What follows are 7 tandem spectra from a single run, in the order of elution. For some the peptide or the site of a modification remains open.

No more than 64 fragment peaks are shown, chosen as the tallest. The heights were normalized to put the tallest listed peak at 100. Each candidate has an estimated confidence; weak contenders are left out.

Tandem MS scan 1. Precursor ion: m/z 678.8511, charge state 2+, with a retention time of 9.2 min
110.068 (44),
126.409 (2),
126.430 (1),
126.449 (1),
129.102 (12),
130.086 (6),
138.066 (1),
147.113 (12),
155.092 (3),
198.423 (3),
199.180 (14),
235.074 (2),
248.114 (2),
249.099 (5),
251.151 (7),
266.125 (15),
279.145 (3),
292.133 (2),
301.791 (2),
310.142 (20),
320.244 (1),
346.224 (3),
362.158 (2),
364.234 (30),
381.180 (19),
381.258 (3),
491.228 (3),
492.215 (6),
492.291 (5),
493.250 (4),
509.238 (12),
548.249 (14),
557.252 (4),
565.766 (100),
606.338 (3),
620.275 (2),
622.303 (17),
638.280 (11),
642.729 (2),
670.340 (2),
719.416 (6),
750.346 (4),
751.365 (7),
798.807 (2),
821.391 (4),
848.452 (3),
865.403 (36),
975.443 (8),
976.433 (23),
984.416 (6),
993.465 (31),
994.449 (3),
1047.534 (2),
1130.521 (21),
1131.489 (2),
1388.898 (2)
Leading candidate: IIHQNLEQAM[Dioxidation]K
Confidence: strong
Molecular formula: C57H97N17O19S; Protein's organism: Sordaria macrospora
Assigned peaks: {"y1-H2O": 129.10, "y1-NH3": 130.09, "y1": 147.11, "a2": 199.18, "internal AM[Dioxidation]": 235.07, "internal IH": 251.15, "internal HQ": 266.13, "y2-H2O": 292.13, "y2": 310.14, "b3-H2O": 346.22, "b3": 364.23, "y3": 381.18, "y4-H2O": 491.23, "y4-NH3": 492.22, "b4": 492.29, "internal IHQN": 493.25, "y4": 509.24, "y9-NH3++": 557.25, "y9++": 565.77, "b5": 606.34, "y5-H2O": 620.28, "y10++": 622.30, "y5": 638.28, "precursor-NH3++": 670.34, "b6": 719.42, "y6": 751.37, "b7": 848.45, "y7": 865.40, "y8-NH3": 976.43, "y8": 993.47, "y9": 1130.52}

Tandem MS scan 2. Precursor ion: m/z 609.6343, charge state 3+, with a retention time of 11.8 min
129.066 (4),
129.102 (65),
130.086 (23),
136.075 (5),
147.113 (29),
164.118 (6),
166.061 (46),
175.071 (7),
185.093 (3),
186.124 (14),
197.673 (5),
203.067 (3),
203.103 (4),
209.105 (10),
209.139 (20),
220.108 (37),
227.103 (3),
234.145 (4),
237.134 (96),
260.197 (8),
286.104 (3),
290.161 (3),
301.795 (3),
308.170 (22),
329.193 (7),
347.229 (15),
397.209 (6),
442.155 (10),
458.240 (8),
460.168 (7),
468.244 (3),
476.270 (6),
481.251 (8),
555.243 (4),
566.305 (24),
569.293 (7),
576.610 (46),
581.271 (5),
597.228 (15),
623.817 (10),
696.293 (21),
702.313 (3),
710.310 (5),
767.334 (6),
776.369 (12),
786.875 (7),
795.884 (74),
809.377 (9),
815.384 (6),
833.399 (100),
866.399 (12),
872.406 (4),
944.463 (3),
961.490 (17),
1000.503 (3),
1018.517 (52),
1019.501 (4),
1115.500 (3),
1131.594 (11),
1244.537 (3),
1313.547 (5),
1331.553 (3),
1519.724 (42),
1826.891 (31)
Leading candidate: VHAGTDDLGKGGNEESLK
Confidence: very strong
Molecular formula: C75H123N23O30; Protein's organism: Sordaria macrospora
Assigned peaks: {"internal AG": 129.07, "y1-H2O": 129.10, "y1-NH3": 130.09, "y1": 147.11, "internal GK": 186.12, "internal HA": 209.11, "a2": 209.14, "b2": 237.13, "y2": 260.20, "b3-H2O": 290.16, "b3": 308.17, "y3": 347.23, "internal NEES": 460.17, "y4": 476.27, "y9++": 481.25, "y11++": 566.31, "y17+++": 576.61, "b6": 581.27, "y12++": 623.82, "b7": 696.29, "y7": 776.37, "y16-H2O++": 786.88, "y16++": 795.88, "b8": 809.38, "y8-H2O": 815.38, "y8": 833.40, "b9": 866.40, "y9-NH3": 944.46, "y9": 961.49, "y10-H2O": 1000.50, "y10": 1018.52, "y11": 1131.59, "y15": 1519.72, "precursor": 1826.89}

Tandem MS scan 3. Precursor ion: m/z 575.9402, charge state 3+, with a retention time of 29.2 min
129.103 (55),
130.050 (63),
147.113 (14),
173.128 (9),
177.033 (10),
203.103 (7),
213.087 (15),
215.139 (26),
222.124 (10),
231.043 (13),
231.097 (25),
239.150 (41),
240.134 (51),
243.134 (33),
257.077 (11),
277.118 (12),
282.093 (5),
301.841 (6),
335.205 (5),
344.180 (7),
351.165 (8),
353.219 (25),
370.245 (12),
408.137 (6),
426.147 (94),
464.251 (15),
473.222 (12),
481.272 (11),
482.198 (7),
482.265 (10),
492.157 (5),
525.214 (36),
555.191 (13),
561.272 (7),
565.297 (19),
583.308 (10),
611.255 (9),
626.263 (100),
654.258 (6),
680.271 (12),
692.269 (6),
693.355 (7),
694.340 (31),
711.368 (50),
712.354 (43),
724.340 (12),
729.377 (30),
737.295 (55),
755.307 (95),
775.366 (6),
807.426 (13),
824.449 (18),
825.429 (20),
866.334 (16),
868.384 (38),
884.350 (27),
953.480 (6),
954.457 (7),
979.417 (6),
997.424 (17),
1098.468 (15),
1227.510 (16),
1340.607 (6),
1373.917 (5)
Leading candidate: QKIETELETVC[Glutathione]K
Confidence: strong
Molecular formula: C70H120N18O28S2; Protein's organism: Sordaria macrospora
Assigned peaks: {"y1-H2O": 129.10, "y1": 147.11, "internal ET-CO": 203.10, "internal ET-H2O": 213.09, "internal IE-CO": 215.14, "internal ET": 231.10, "b2-H2O": 239.15, "b2-NH3": 240.13, "internal IE": 243.13, "internal IET": 344.18, "b3-NH3": 353.22, "b3": 370.25, "internal IETE": 473.22, "b4-H2O": 481.27, "b4-NH3": 482.27, "y2": 555.19, "b5-NH3": 583.31, "y3": 654.26, "b6-H2O": 711.37, "b6-NH3": 712.35, "b6": 729.38, "y4-H2O": 737.30, "y4": 755.31, "b7-H2O": 824.45, "b7-NH3": 825.43, "y5-H2O": 866.33, "y5": 884.35, "y6-H2O": 979.42, "y6": 997.42, "y8": 1227.51}

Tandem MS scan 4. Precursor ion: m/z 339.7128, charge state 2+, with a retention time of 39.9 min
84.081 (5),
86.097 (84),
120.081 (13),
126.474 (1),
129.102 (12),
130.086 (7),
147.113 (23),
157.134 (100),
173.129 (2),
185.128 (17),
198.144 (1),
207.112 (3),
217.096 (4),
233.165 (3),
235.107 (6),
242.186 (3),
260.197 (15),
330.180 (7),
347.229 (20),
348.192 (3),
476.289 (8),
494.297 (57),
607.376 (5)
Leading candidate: ALPPPLA
Confidence: strong
Molecular formula: C33H55N7O8; Protein's organism: Sordaria macrospora
Assigned peaks: {"imm(L/I)": 86.10, "a2": 157.13, "b2": 185.13, "b5": 476.29, "y5": 494.30, "y6": 607.38}

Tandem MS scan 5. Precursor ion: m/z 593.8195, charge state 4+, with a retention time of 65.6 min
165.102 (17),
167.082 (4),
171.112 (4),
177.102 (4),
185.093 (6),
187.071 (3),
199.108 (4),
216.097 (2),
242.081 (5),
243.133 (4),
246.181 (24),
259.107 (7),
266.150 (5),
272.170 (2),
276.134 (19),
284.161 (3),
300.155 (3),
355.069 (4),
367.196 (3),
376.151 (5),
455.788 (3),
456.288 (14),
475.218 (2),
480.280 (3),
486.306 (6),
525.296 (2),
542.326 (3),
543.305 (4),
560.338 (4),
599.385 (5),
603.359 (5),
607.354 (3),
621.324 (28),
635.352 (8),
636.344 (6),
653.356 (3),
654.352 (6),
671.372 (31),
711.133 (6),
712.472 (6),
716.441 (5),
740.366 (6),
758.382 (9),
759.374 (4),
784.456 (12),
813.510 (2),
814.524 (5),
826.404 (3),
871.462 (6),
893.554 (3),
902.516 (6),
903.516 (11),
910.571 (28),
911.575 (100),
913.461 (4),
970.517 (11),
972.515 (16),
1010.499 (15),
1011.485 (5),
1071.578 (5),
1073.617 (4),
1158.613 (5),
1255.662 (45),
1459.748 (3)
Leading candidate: KLDVSQIEGFPSVTLHPYDVK
Confidence: very strong
Molecular formula: C109H170N26O33; Protein's organism: Sordaria macrospora
Assigned peaks: {"y2": 246.18, "internal PSV-H2O": 266.15, "internal PSV": 284.16, "internal IEG": 300.16, "internal PYD": 376.15, "internal PYDV": 475.22, "b5-H2O": 525.30, "b5": 543.31, "y5": 621.32, "internal PSVTLH": 635.35, "b6-H2O": 653.36, "b6-NH3": 654.35, "b6": 671.37, "y6-H2O": 740.37, "y6": 758.38, "b7": 784.46, "y7": 871.46, "b9": 970.52, "y8": 972.52, "y9": 1071.58, "y10": 1158.61, "y11": 1255.66, "y13": 1459.75}

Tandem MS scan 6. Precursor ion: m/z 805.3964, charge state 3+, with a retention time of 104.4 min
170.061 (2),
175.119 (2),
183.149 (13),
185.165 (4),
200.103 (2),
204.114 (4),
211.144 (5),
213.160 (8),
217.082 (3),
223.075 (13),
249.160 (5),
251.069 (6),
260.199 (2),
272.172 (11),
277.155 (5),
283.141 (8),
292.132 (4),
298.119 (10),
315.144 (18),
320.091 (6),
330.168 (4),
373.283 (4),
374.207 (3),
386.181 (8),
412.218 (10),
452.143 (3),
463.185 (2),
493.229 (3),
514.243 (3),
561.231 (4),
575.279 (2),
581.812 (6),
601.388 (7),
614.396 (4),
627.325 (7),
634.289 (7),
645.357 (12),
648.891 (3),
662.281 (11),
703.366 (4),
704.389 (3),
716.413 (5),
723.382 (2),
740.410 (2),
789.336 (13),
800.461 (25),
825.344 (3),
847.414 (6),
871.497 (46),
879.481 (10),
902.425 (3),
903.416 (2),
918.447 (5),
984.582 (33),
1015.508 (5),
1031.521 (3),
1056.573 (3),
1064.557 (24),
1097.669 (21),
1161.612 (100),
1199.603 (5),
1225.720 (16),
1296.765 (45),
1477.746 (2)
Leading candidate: C[Trioxidation]VSGGPIYITDVPGQYDLDLIK
Confidence: strong
Molecular formula: C107H168N24O37S; Protein's organism: Sordaria macrospora
Assigned peaks: {"a2": 223.08, "b2": 251.07, "y2": 260.20, "internal PGQ": 283.14, "b3-H2O": 320.09, "y3": 373.28, "internal PIY": 374.21, "b5": 452.14, "internal YITD": 493.23, "internal PGQYD": 561.23, "y5": 601.39, "a7": 634.29, "b7": 662.28, "internal PIYITD": 703.37, "y6": 716.41, "b8": 825.34, "y7": 879.48, "y9": 1064.56, "y10": 1161.61}

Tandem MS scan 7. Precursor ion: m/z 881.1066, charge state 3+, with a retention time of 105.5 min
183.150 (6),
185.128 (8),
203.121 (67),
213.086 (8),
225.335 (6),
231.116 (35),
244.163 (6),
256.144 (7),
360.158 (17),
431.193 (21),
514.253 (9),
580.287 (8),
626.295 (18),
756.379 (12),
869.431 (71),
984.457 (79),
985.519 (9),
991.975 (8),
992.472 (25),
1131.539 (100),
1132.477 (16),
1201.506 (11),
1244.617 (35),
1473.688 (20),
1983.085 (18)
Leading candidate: MVEALDPWGGLDIIFN[Deamidated]NAGIMHAR
Confidence: moderate
Assigned peaks: {"internal AL": 185.13, "a2": 203.12, "internal DP": 213.09, "b2": 231.12, "b3": 360.16, "b4": 431.19, "y4": 514.25, "internal PWGGLD": 626.30, "y8": 869.43, "y9": 984.46, "y10": 1131.54, "y11": 1244.62}

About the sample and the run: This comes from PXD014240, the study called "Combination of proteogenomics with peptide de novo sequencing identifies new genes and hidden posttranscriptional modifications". Organism(s): Sordaria macrospora. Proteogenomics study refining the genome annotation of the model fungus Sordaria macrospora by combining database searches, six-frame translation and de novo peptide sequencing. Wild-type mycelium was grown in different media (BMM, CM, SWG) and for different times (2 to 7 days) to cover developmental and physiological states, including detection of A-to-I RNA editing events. Sample conditions: strain: R19027 (wild type); genotype: wild type; genome: PRJNA391581; material: mycelium; time: 7 days; medium: BMM liquid medium; method: trypsin digestion, pH 8. Digested with trypsin.